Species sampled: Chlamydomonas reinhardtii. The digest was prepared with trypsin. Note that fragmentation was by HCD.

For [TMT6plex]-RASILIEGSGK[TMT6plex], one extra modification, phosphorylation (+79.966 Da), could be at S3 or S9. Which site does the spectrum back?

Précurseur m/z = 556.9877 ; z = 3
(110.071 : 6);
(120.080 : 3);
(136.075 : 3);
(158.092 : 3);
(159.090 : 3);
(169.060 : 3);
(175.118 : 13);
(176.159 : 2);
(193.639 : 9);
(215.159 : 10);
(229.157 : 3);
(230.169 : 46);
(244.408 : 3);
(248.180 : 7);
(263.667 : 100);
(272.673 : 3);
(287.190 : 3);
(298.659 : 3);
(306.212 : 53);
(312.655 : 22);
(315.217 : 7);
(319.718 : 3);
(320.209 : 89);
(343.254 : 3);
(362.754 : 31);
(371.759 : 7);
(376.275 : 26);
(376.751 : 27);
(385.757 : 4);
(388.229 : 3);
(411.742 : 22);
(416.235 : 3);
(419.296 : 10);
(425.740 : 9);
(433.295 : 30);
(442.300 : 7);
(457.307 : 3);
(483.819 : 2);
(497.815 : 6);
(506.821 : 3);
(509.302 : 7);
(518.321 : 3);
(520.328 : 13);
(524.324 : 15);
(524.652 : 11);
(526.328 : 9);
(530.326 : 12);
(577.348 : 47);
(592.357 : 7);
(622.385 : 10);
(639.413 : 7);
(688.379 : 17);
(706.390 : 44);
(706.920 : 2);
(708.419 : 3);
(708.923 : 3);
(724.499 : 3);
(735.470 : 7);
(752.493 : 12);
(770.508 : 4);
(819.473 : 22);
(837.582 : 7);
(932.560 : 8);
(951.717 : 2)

It is on S3, making the peptide [TMT6plex]-RAS[Phospho]ILIEGSGK[TMT6plex]. It is S3, and not S9, that fits b(3)(2+) at 312.655, y(4) at 577.348 and y(5) at 706.390.

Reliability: 99%
Fragment assignments: b(1)(2+) = 193.64, b(2)(2+) = 229.16, tag ion = 230.17, b(3)-H3PO4(2+) = 263.67, b(3)(2+) = 312.66, b(4)-H3PO4(2+) = 320.21, y(1) = 376.28, b(5)-H3PO4(2+) = 376.75, b(5)(2+) = 425.74, y(2) = 433.30, b(2) = 457.31, b(7)-H3PO4(2+) = 497.82, y(3) = 520.33, precursor-H3PO4(3+) = 524.32, b(3)-H3PO4 = 526.33, y(4) = 577.35, b(4)-H3PO4 = 639.41, y(5)-H2O = 688.38, y(5) = 706.39, b(5)-H3PO4 = 752.49, y(6) = 819.47, y(7) = 932.56